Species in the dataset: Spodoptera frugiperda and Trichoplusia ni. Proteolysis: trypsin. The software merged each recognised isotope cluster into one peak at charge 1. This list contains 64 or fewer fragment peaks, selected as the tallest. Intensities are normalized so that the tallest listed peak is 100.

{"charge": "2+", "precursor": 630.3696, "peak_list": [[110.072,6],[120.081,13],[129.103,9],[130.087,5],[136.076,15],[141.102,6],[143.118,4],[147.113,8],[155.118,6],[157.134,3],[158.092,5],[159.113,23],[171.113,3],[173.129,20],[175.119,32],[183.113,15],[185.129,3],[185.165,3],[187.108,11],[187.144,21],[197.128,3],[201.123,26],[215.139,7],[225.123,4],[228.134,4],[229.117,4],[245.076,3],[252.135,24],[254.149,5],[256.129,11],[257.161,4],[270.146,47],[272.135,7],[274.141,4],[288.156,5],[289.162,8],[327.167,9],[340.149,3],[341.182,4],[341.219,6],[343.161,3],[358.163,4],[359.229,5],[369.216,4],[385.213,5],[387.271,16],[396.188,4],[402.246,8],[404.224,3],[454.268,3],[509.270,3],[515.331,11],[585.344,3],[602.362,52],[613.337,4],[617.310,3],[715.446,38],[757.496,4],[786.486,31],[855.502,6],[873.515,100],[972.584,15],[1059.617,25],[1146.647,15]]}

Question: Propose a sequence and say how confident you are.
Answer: LSSVSAISLLNR
Estimated probability: 0.99

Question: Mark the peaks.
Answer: 157.13 internal-AI-CO, 158.09 y1-NH3, 159.11 internal-SV-CO, 173.13 a2, 175.12 y1, 183.11 b2-H2O, 185.13 internal-AI, 187.11 internal-SV, 201.12 b2, 228.13 internal-LN, 256.13 internal-SSV-H2O, 270.15 b3-H2O, 272.14 y2-NH3, 274.14 internal-SSV, 288.16 b3, 289.16 y2, 341.22 internal-LLN, 369.22 b4-H2O, 402.25 y3, 515.33 y4, 602.36 y5, 715.45 y6, 786.49 y7, 855.50 y8-H2O, 873.52 y8, 972.58 y9, 1059.62 y10, 1146.65 y11